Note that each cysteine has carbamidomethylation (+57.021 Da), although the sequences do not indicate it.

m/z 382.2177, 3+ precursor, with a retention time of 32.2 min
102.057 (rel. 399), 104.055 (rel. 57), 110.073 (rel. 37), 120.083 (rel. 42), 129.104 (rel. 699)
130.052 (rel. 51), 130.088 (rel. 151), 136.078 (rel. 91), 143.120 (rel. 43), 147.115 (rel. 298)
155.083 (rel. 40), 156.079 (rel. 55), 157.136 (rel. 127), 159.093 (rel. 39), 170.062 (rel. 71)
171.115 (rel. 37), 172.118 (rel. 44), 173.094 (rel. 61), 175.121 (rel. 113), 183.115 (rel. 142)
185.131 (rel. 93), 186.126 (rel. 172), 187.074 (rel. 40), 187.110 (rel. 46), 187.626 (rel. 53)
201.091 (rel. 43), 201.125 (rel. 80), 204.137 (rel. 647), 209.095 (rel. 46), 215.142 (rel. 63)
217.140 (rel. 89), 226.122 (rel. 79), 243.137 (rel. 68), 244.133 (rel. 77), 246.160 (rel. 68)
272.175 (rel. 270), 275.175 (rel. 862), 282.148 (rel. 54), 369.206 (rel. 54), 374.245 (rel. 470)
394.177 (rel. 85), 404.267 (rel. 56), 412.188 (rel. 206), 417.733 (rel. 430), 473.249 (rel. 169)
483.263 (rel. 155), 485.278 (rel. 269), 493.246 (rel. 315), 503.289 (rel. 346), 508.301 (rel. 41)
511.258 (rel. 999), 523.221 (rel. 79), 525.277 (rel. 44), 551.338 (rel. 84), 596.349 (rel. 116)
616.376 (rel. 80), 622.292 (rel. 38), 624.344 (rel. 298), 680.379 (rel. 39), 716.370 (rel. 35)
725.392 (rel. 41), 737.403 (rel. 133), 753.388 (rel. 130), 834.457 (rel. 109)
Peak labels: 147.115 y1, 204.137 y2, 275.175 y3, 374.245 y4, 187.626 y4²⁺, 503.289 y5, 616.376 y6, 508.301 y10²⁺, 187.074 b2, 129.104 y1-H2O, 130.088 y1-NH3, 186.126 y2-H2O, 187.110 y2-NH3, 485.278 y5-H2O, 412.188 b4-H2O, 511.258 b5-H2O, 624.344 b6-H2O, 753.388 b7-H2O, 102.057 a1, 143.120 internal VA-CO, 171.115 internal VA, 215.142 internal LE-CO, 243.137 internal LE, 244.133 internal DK
Best hit: EGDKVLEVAGK
Probability correct: 0.99
Mods: none
Chemical formula: C49H85N13O18
Precursor error: +15.5 ppm
Cleavages seen: 8 of 10
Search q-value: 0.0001
Organism: Carnobacterium divergens
Order taken from the database: D3-V5
Apparently also in the isolation window: LAEPGEFTKR, 3+, precursor 383.21. Ions: 175.121 y1, 185.131 b2, 404.267 y3, 551.338 y4, 680.379 y5, 737.403 y6, 834.457 y7

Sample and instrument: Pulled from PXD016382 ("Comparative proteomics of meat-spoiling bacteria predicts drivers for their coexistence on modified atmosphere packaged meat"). Experimental condition: material: bacterial cells; medium: meat simulation medium; time: exponential growth phase. The protease here was trypsin. Acquired on Q Exactive HF-X with HCD.